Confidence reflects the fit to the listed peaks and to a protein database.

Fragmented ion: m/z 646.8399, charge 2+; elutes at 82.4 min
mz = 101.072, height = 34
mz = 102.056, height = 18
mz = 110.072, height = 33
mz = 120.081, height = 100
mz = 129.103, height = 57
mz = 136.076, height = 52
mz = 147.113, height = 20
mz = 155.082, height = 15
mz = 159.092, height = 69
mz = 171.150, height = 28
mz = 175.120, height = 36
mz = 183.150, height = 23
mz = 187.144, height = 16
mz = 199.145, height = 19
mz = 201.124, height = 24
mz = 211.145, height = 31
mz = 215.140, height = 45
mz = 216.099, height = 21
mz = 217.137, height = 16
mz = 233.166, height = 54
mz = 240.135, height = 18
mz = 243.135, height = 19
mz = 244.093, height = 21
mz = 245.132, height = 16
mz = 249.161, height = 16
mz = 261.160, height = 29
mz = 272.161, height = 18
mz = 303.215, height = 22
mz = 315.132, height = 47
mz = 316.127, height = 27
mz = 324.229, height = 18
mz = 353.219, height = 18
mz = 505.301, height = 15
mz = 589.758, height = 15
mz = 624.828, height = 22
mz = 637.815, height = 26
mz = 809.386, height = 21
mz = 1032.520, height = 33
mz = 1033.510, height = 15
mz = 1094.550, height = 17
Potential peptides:
#1 FLAC[Carbamidomethyl]QVENLAK, tentative
#2 VVWVDEFDKR, doubtful
More than one sequence is compatible with the scan.
Observed mass: 1291.665 Da
Identified fragments, assuming the first:
imm. Q 101.072
imm. E 102.056
imm. F 120.081
y1-H2O 129.103
y1 147.113
y2-NH3 201.124
a2 233.166
b2 261.160
y9 1032.520

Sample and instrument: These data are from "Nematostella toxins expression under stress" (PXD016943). Organism of origin: Nematostella vectensis. Recorded for this sample: material: whole polyps (3 females pooled); strain: North Carolina population; treatment: control (20 °C, normal conditions). Digestion protease: trypsin. Spectra were recorded on Q Exactive using HCD fragmentation.